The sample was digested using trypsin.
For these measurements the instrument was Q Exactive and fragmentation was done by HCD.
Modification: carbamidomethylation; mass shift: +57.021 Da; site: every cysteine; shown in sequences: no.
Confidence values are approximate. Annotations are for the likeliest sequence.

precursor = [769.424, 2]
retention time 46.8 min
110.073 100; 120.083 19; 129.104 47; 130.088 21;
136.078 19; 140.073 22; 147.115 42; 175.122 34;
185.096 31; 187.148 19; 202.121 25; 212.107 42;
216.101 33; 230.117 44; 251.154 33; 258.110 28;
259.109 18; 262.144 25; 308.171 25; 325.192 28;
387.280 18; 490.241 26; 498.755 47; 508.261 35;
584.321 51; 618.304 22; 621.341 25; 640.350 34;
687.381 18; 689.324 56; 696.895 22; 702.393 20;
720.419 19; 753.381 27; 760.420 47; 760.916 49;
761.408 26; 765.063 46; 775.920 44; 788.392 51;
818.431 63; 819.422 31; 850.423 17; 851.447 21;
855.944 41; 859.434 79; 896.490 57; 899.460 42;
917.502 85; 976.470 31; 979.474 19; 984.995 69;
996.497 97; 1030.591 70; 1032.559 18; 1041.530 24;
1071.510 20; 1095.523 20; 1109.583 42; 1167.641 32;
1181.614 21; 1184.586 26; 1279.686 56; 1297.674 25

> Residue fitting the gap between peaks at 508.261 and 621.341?
The residue matching the gap of 113.080 is leucine or isoleucine (L/I), residue mass 113.084.

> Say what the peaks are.
- imm(H), 110.073
- y1+, 175.122
- a2+, 230.117
- b2+, 258.110
- y3+, 387.280
- b4-H2O+, 490.241
- b4+, 508.261
- y10++, 584.321
- b5+, 621.341
- y6+, 687.381
- b6-H2O+, 702.393
- b6+, 720.419
- precursor-H2O++, 760.420
- precursor-NH3++, 760.916
- y7+, 818.431
- b7+, 851.447
- y8-H2O+, 899.460
- y8+, 917.502
- y9+, 1030.591
- y10+, 1167.641

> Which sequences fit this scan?
EQLHLVMQGDVIR (confidence 99%)

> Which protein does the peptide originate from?
Myb-binding protein 1A (MYBBP1A, Q9BQG0), residues 319 to 331.

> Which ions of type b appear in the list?
b2, b4, b5, b6 and b7.